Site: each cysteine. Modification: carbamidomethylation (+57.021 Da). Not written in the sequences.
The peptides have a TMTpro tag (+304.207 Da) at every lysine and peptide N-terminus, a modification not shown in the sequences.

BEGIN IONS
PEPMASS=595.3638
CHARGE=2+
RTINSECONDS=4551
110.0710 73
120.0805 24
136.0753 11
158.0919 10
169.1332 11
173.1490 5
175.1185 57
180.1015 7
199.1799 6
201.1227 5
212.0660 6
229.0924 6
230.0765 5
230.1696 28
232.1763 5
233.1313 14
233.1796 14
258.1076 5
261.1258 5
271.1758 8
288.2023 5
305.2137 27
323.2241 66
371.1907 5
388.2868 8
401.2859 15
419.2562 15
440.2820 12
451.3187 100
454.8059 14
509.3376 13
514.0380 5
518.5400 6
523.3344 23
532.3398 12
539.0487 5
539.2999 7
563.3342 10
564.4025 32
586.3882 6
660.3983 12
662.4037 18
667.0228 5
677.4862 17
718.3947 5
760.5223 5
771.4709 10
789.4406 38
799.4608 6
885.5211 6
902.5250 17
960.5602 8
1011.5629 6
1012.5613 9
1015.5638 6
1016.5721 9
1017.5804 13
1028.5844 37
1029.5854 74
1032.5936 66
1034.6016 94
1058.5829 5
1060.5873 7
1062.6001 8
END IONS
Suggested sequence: NIQELLR
Assignment confidence: toss-up, 45%
Alternative assignments: NIQELIR [toss-up, 45%]
Measured neutral mass: 1188.713 Da
Fragment annotation (top candidate): 158.0919 is y1-NH3, 175.1185 is y1, 271.1758 is y2-NH3, 288.2023 is y2, 305.2137 is tag ion, 401.2859 is y3, 419.2562 is b1, 532.3398 is b2, 660.3983 is b3, 771.4709 is y6, 789.4406 is b4, 902.5250 is b5

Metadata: Material from Homo sapiens was analysed. Protein digestion was performed with trypsin. Instrument used: Orbitrap Exploris 480. Fragmentation used: HCD.